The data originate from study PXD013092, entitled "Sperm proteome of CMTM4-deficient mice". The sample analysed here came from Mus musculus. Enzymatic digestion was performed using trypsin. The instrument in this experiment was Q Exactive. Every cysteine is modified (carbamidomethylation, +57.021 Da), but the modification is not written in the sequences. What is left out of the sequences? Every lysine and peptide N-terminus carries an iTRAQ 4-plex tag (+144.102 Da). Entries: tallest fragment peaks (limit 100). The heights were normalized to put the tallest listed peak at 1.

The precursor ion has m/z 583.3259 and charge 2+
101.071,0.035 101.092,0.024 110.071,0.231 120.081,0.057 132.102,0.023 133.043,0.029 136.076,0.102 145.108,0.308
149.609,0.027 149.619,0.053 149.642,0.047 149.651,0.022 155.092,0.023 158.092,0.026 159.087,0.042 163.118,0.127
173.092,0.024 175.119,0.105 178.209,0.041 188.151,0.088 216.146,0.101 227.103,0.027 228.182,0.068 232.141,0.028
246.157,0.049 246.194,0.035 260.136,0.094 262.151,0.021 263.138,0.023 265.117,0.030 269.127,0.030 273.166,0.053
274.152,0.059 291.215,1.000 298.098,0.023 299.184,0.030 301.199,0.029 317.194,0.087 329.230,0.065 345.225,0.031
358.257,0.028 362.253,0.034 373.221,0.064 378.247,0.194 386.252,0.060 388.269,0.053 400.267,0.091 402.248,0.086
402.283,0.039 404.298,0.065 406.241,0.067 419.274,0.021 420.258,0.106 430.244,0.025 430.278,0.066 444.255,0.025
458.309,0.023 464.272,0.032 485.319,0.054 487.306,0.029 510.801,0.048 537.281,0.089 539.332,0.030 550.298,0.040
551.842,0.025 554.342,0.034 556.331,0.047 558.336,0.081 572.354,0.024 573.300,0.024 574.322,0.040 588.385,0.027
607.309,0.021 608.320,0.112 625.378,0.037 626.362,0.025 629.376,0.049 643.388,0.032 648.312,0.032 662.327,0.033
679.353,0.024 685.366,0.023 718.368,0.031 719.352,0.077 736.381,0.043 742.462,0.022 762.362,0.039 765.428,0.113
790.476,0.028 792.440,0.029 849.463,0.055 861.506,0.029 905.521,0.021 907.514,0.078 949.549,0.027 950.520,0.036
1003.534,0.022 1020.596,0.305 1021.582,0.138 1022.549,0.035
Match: ATLQAMDK
Match probability: 0.99
Mods: only the fixed ones | Chemical formula: C44[13C]6H88N12[15N]2O15S | Monoisotopic mass: 1164.6416 Da | Error: -3.8 ppm | From protein: Kynurenine--oxoglutarate transaminase 1 (Kyat1, Q8BTY1) | Order not shown by the fragments: none
Matched peaks:
101.071 immonium Q
145.108 cleaved tag
188.151 a1
216.146 b1
291.215 y1
299.184 b2-H2O
317.194 b2
402.283 a3
406.241 y2
430.278 b3
537.281 y3
558.336 b4
574.322 parent-H2O²⁺
608.320 y4
629.376 b5
718.368 y5-H2O
719.352 y5-NH3
736.381 y5
849.463 y6
950.520 y7